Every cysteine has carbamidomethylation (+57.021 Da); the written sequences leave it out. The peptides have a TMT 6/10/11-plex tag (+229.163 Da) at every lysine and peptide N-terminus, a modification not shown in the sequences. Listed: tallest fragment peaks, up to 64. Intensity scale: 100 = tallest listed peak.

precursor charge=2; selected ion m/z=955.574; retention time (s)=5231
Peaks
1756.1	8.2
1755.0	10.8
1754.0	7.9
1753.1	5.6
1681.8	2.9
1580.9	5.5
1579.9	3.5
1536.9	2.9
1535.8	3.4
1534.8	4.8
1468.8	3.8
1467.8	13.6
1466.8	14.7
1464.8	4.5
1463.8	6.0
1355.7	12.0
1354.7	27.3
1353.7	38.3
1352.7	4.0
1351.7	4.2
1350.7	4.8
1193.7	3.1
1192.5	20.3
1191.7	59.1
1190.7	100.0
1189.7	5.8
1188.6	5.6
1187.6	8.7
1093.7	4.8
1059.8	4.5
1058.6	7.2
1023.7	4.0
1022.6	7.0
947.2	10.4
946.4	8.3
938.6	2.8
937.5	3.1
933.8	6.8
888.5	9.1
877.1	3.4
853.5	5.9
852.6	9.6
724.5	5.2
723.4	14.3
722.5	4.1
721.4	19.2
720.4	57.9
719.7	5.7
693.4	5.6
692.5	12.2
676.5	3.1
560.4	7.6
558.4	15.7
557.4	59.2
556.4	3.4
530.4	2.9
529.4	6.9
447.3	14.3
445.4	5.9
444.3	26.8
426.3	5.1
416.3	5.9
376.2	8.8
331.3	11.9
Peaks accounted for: 331.3: b1; 376.2: y1; 416.3: a2; 426.3: b2-H2O; 444.3: b2; 445.4: b2 iso1; 447.3: y2; 529.4: a3; 557.4: b3; 558.4: b3 iso1; 560.4: y3; 692.5: a4; 720.4: b4; 721.4: b4 iso1; 723.4: y4; 724.5: y4 iso1; 852.6: y5; 853.5: y5 iso1; 888.5: b6; 946.4: precursor-H2O++; 1022.6: y7; 1023.7: y7 iso1; 1058.6: b8; 1059.8: b8 iso1; 1093.7: y8; 1187.6: b9; 1188.6: b9 iso1; 1190.7: y9; 1191.7: y9 iso1; 1350.7: b10; 1351.7: b10 iso1; 1353.7: y10; 1354.7: y10 iso1; 1463.8: b11; 1464.8: b11 iso1; 1466.8: y11; 1467.8: y11 iso1; 1534.8: b12; 1535.8: b12 iso1; 1579.9: y12
Likeliest peptide: TIIYPAAVEYLAK
Estimated confidence: 99%
Chemical formula: C86[13C]8H150N16[15N]2O23 | Backbone bonds with an ion: 11 of 12 | Precursor neutral mass: 1909.133 Da | Order not shown by the fragments: A7-V8

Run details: Taxon: Synechococcus elongatus PCC 7942 = FACHB-805. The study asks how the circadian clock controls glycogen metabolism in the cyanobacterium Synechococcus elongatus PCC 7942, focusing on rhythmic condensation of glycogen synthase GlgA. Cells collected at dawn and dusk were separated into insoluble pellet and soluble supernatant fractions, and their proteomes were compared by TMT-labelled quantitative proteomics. Recorded for this sample: strain: PCC 7942; time: dusk; extract: insoluble pellet fraction. Peptides were generated by digestion with trypsin. These are CID spectra acquired on Orbitrap Fusion Lumos. The fragment scans are low resolution (about ±0.5 m/z).